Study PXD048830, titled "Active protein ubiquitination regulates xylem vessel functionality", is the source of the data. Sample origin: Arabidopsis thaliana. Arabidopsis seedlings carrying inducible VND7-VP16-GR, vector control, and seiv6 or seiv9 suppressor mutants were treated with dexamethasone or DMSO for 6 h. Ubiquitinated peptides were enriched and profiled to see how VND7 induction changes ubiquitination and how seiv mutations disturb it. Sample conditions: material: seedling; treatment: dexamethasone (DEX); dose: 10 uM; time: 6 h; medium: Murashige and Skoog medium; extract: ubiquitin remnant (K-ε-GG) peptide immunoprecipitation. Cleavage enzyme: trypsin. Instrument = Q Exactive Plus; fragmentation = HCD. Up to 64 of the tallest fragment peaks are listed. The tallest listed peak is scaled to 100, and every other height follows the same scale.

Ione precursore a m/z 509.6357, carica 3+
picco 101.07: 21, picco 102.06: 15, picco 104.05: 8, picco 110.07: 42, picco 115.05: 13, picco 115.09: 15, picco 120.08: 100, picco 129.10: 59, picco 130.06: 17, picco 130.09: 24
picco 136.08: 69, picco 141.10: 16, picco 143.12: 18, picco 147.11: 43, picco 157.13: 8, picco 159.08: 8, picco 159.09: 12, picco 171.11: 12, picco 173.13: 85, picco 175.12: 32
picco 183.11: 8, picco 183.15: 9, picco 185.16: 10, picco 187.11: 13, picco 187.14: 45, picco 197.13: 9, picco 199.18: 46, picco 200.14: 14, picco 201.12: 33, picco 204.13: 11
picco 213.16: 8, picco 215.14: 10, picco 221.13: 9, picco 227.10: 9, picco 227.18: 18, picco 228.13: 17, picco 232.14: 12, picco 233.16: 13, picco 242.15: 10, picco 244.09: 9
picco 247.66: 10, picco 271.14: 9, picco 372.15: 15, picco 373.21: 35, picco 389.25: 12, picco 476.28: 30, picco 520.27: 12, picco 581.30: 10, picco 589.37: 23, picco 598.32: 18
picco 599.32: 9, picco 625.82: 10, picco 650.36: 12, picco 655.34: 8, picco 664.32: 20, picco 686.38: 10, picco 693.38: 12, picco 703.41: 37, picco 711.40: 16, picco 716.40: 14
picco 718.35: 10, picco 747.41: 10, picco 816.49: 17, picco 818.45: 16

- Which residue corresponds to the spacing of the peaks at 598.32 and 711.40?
  The residue mass of leucine or isoleucine (L/I) is 113.08, which matches the gap of 113.08.

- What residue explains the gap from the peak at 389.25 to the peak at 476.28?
  The spacing of 87.03 matches serine (S), whose residue mass is 87.03.

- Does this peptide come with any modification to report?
  Yes, the peptide carries a diglycine remnant of ubiquitin on K11.

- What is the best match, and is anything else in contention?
  LLNEQILNLSK[+114.0429]K
Posterior probability: 99%
Close rivals: none found

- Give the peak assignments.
  101.07 = Imm-Q; 102.06 = Imm-E; 129.10 = y1-H2O+; 130.09 = y1-NH3+; 147.11 = y1+; 199.18 = a2+; 227.18 = b2+; 372.15 = internal-NEQ; 389.25 = y2+; 476.28 = y3+; 581.30 = b5-NH3+; 589.37 = y4+; 598.32 = b5+; 686.38 = y5-NH3+; 703.41 = y5+; 711.40 = b6+; 816.49 = y6+

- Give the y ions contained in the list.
  y1, y2, y3, y4, y5 and y6.